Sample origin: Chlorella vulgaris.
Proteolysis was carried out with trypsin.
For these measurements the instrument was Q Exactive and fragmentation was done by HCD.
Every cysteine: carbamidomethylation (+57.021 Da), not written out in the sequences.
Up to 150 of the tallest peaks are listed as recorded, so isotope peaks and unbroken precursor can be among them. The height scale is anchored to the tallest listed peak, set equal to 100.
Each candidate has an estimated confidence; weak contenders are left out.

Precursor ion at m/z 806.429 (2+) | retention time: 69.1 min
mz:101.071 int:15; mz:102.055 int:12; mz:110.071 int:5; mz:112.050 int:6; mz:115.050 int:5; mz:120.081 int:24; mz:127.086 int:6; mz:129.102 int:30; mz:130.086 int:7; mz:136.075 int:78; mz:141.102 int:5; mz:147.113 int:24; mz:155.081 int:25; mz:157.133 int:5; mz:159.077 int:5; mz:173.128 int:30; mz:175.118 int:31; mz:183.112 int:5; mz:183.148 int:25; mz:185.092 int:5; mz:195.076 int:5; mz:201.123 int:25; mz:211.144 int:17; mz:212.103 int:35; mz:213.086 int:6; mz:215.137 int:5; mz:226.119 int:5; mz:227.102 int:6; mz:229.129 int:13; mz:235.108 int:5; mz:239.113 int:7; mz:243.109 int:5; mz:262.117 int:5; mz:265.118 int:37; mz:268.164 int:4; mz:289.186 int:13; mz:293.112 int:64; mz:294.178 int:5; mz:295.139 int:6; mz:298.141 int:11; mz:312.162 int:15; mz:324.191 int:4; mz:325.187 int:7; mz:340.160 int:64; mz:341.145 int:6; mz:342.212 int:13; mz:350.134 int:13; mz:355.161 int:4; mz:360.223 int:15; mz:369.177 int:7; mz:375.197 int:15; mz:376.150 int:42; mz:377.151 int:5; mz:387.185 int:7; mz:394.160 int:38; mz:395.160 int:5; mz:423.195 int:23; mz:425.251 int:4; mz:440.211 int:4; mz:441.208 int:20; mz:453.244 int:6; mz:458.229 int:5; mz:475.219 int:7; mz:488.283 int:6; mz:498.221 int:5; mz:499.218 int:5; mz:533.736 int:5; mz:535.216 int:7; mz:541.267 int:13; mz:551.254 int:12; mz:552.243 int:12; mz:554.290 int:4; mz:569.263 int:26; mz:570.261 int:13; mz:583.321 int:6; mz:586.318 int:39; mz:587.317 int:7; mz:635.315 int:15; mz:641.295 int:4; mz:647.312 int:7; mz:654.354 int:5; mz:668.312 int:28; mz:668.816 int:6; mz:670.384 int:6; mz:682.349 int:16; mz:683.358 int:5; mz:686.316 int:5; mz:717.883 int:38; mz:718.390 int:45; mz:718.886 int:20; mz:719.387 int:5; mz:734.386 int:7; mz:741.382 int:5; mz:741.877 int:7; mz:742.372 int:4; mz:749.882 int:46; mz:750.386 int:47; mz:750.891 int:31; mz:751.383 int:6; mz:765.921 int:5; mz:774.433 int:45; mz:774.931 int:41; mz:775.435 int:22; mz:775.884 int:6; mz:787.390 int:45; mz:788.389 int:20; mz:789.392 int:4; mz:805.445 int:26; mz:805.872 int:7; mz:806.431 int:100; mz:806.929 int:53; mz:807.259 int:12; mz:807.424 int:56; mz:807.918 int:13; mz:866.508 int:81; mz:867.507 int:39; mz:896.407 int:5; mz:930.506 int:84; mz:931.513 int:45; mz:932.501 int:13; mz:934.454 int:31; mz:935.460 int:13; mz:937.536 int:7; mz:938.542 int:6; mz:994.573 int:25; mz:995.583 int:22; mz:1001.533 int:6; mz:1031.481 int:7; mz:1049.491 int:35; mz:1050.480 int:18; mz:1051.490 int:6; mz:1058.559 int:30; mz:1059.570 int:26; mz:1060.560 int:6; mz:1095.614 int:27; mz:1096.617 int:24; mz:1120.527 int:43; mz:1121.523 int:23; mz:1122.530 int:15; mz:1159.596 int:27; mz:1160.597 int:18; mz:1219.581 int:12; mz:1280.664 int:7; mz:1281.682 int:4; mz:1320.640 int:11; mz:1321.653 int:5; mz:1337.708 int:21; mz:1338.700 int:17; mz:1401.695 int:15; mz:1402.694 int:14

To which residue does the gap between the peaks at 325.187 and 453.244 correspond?
A difference of 128.057 is observed; it matches glutamine (Q), residue mass 128.059.

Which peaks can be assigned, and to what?
175.12 y1+, 375.20 y3+, 488.28 y4+, 635.32 y5+, 734.39 y6+, 930.51 y8+, 1001.53 y9+, 1058.56 y10+, 1159.60 y11+, 1401.70 y14+, 749.88 y15++, 211.14 b2+, 268.16 b3+, 325.19 b4+, 453.24 b5+, 554.29 b6+, 682.35 b8+, 670.38 y6-CH4SO+, 866.51 y8-CH4SO+, 1095.61 y11-CH4SO+, 1337.71 y14-CH4SO+, 717.88 y15-CH4SO++, 741.38 y15-NH3++, 183.15 a2+, 425.25 a5+, 654.35 a8+, 774.43 precursor-CH4SO++, 806.43 precursor++, 101.07 imm. Q, 102.06 imm. E, 683.36 b8+ isotope, 718.39 y15-CH4SO++ isotope, 718.89 y15-CH4SO++ 2nd isotope, 719.39 y15-CH4SO++ 3rd isotope, 741.88 y15-NH3++ isotope, 742.37 y15-NH3++ 2nd isotope, 750.39 y15++ isotope, 750.89 y15++ 2nd isotope, 774.93 precursor-CH4SO++ isotope, 775.44 precursor-CH4SO++ 2nd isotope, 806.93 precursor++ isotope, 807.42 precursor++ 2nd isotope, 807.92 precursor++ 3rd isotope, 867.51 y8-CH4SO+ isotope, 931.51 y8+ isotope, 1059.57 y10+ isotope, 1096.62 y11-CH4SO+ isotope, 1160.60 y11+ isotope, 1338.70 y14-CH4SO+ isotope, 1402.69 y14+ isotope

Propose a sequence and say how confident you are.
  IPGGQTGAPVVM[+15.9949]IAER: very strong, 99%

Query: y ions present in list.
y1, y3, y4, y5, y6, y8, y9, y10, y11, y14 and y15.